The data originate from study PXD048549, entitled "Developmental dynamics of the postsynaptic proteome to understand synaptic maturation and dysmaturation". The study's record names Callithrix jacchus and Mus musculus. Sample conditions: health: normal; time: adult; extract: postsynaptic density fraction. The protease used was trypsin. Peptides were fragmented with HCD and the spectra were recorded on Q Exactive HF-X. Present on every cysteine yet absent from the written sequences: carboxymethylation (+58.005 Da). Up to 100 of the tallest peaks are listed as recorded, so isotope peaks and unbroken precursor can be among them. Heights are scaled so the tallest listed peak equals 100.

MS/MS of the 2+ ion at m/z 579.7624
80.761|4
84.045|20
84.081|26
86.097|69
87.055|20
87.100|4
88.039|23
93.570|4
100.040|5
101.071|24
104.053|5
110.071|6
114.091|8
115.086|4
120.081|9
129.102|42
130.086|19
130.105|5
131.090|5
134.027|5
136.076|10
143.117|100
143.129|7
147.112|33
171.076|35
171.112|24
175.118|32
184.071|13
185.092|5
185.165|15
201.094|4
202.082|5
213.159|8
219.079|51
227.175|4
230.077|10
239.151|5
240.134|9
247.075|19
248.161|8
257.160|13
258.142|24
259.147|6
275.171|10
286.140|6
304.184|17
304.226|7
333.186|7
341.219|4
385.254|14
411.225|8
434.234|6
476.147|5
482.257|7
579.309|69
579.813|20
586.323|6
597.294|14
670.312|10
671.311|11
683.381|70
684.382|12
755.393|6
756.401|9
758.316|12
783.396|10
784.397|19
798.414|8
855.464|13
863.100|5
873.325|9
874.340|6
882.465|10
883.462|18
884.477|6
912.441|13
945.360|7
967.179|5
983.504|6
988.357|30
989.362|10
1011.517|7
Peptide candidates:
- DMNDPSNPIR [0.99]
Modified residues: none
Calculated monoisotopic mass: 1157.5135 Da
Precursor neutral mass: 1157.510 Da
Termini: one end was not made by the enzyme
Order taken from the database: D1-M2, S6-N7, P8-I9
Ion assignments: y(1) 175.118, y(3) 385.254, y(5) 586.323, y(6) 683.381, y(7) 798.414, y(8) 912.441, b(2) 247.075, b(4) 476.147, y(6)-H2O++ 333.186, a(1) 88.039, a(2) 219.079, immonium L/I 86.097, immonium N 87.055, immonium M 104.053, immonium L/I isotope 87.100, y(6) isotope 684.382